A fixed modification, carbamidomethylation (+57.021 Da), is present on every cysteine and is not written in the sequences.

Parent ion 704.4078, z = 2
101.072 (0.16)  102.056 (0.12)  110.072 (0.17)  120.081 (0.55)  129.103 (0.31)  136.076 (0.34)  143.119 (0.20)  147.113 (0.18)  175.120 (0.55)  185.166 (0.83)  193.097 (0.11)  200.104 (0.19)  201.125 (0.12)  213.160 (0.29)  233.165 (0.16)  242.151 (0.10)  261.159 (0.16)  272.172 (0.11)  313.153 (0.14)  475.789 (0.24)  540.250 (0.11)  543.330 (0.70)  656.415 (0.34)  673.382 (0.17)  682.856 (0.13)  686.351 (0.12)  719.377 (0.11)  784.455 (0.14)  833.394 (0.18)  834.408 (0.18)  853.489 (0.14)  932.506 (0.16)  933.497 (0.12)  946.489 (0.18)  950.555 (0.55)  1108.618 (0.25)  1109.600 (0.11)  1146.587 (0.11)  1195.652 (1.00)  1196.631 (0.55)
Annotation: 175.120 y1, 543.330 y5, 656.415 y6, 1108.618 y11, 1195.652 y12, 213.160 b2, 185.166 a2, 101.072 imm Q
ID: VLSGD(-18.01)LGQLPTGIR, less likely, 35%
Neutral mass: 1406.801 Da

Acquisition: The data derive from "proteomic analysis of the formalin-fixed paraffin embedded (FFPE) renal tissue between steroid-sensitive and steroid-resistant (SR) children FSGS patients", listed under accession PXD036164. The sample was taken from Homo sapiens. Conditions of this sample: material: kidney biopsy, formalin-fixed paraffin-embedded; clinical group: focal segmental glomerulosclerosis (children). Digest: trypsin. Instrument = Q Exactive HF; fragmentation = HCD.